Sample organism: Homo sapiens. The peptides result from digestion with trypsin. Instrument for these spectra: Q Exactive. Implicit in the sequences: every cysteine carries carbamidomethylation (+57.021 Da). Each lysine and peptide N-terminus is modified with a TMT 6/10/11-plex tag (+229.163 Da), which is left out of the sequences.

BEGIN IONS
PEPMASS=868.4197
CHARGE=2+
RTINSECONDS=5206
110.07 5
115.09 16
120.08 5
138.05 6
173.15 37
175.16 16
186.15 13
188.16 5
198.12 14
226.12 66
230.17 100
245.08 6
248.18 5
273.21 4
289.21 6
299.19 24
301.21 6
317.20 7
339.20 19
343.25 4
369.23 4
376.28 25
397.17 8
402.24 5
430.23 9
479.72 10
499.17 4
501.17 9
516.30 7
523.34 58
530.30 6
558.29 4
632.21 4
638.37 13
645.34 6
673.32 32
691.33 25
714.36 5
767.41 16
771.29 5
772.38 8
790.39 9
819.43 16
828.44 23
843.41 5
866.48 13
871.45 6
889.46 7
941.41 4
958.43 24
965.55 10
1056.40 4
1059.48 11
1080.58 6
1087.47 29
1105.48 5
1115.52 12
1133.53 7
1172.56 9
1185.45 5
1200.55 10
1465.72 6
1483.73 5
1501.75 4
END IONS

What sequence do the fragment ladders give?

A precursor at m/z 868.4197 with charge 2+ means a neutral mass of 1734.825 Da.

We read the y series from the C-terminus, starting from water plus a proton (19.018):
y1 376.28: +357.26 = K(+229.16)
y2 523.34: +147.06 = F
y3 638.37: +115.03 = D
y4 767.41: +129.04 = E
y5 866.48: +99.07 = V
y6 965.55: +99.07 = V
y7 1080.58: +115.03 = D
Mass difference, last y ion to MH+: 655.25 = a gap (residues unknown)

From the N-terminus, the b series, with one proton (1.007) as its origin:
b1 397.17: +396.16 = S(+79.97) with the terminal +229.16
b ion 771.29: +374.12 = a gap (residues unknown)

Between the cleavages of b 397.17 and y 1080.58, by the precursor mass: 259.09 = a gap that could be C(+57.02) + V, or M + Q

Partial sequence: S[+79.9663][259.09]DVVEDFK.

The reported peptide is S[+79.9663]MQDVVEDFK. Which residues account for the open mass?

259.09: MQ, 259.099 by calculation
Total: 1734.831 Da calculated, 1734.825 Da from the precursor.

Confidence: very strong
Annotated peaks: 120.08 is Imm-F, 230.17 is tag ion, 376.28 is y(1), 397.17 is b(1), 430.23 is b(2)-H3PO4, 523.34 is y(2), 558.29 is b(3)-H3PO4, 638.37 is y(3), 673.32 is b(4)-H3PO4, 767.41 is y(4), 771.29 is b(4), 772.38 is b(5)-H3PO4, 819.43 is p-H3PO4 2+, 866.48 is y(5), 871.45 is b(6)-H3PO4, 965.55 is y(6), 1080.58 is y(7), 1115.52 is b(8)-H3PO4